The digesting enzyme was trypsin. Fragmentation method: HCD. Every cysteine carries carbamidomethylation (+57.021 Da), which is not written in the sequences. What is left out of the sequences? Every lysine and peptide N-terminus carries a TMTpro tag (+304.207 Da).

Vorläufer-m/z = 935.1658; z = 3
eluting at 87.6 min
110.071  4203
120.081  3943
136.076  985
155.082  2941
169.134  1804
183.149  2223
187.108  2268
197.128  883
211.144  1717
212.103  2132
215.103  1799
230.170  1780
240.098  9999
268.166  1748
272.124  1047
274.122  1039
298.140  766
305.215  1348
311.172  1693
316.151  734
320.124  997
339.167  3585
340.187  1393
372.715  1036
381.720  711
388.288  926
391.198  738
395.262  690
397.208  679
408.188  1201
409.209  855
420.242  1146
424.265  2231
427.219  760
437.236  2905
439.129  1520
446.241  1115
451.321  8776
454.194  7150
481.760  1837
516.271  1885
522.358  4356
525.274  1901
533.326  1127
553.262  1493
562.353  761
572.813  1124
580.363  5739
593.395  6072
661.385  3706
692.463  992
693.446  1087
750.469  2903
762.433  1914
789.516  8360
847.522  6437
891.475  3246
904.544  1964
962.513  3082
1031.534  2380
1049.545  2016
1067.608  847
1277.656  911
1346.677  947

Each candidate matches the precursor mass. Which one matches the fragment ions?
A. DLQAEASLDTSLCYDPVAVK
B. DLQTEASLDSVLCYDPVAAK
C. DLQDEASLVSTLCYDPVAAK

Candidate B, DLQTEASLDSVLCYDPVAAK.

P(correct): 0.99
Fragment assignments:
y(1): 451.321
y(2): 522.358
y(3): 593.395
y(4): 692.463
y(5): 789.516
y(5)^2: 395.262
y(6): 904.544
y(7): 1067.608
b(1): 420.242
b(2): 533.326
b(3): 661.385
b(4): 762.433
b(5): 891.475
b(6): 962.513
b(7): 1049.545
b(9): 1277.656
b(7)-H2O: 1031.534
b(10)-H2O: 1346.677
internal-PVA: 268.166
internal-SLD-H2O: 298.140
internal-SLD: 316.151
internal-CYD: 439.129
imm(Y): 136.076
tag ion: 305.215